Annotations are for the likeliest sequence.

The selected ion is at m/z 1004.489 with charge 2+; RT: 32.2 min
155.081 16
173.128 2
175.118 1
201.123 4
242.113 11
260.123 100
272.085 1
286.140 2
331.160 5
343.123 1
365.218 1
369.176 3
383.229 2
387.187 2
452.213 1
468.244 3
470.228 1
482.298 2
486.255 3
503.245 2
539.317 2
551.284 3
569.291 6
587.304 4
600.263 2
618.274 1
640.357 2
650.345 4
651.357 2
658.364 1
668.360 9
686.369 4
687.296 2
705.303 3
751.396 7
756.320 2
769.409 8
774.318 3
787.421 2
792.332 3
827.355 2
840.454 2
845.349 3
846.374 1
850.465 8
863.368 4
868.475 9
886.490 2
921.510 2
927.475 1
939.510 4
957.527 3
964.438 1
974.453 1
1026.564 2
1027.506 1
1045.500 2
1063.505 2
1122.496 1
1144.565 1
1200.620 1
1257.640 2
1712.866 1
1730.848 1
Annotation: 155.081 [internal PG], 173.128 [a2], 201.123 [b2], 242.113 [y3-18], 260.123 [y3], 286.140 [internal VGE], 331.160 [y4], 387.187 [internal VGET], 468.244 [b5-18], 486.255 [b5], 569.291 [b6-18], 587.304 [b6], 668.360 [b7-18], 686.369 [b7], 769.409 [b8-18], 787.421 [b8], 868.475 [b9-18], 886.490 [b9], 939.510 [b10-18], 957.527 [b10], 964.438 [y11], 1026.564 [b11-18], 1122.496 [y13], 1200.620 [b13-18], 1257.640 [b14-18], 1730.848 [b19-18]
Interpretation: TVVGETVTVASSSGLSDSAPGS (highly likely, 90%)
PTMs: none
Chemical formula: C82H138N22O36
Calculated monoisotopic mass: 2006.9644 Da
Share of listed intensity explained: 71%
Bonds covered: 10 of 21
Residues the ladder does not order: T1-V2, V3-E5, S12-S18, P20-S22

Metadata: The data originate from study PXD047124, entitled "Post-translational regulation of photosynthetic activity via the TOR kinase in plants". The biological material was derived from Nicotiana benthamiana. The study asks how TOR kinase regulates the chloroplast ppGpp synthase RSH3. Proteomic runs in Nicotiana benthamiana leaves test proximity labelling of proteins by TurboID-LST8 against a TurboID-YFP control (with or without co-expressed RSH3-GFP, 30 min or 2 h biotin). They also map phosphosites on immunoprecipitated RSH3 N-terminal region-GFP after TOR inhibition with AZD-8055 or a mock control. Enzyme: trypsin. Setup: Q Exactive, HCD.